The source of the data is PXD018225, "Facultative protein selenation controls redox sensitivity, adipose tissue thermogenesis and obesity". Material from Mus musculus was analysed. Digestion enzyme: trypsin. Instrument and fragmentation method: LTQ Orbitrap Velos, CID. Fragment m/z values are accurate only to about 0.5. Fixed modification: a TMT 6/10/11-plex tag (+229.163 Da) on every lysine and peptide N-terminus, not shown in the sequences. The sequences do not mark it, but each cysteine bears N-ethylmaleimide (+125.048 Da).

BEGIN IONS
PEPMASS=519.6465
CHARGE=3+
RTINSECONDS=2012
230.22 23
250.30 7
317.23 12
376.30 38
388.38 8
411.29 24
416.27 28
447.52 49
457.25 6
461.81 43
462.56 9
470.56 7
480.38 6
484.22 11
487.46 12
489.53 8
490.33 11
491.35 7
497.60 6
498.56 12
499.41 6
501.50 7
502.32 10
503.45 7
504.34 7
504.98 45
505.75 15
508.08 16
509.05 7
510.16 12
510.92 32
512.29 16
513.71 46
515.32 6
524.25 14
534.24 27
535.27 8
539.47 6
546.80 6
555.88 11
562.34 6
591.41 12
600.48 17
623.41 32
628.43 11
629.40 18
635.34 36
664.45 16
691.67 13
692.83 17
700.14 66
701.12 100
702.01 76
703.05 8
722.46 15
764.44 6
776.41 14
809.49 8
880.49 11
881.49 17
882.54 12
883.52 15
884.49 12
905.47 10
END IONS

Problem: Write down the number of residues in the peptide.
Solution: 9 residues.

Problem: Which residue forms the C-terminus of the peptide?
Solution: Lysine, written K.

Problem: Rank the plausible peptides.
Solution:
1. IRFFETSAK (confident, 99%)

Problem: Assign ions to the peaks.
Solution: 447.52 (y2), 513.71 (parent-H2O+++), 461.81 (b5++), 376.30 (y1), 635.34 (y4), 534.24 (y3), 629.40 (b3-NH3), 512.29 (b6++), 591.41 (b8++), 555.88 (b7++), 628.43 (b3-H2O), 388.38 (b4-H2O++), 535.27 (y3 iso1), 250.30 (b2++), 764.44 (y5), 546.80 (b7-H2O++)

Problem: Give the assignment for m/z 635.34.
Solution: What appears at m/z 635.34 is y4, namely the last 4 residues (TSAK), charge 1+.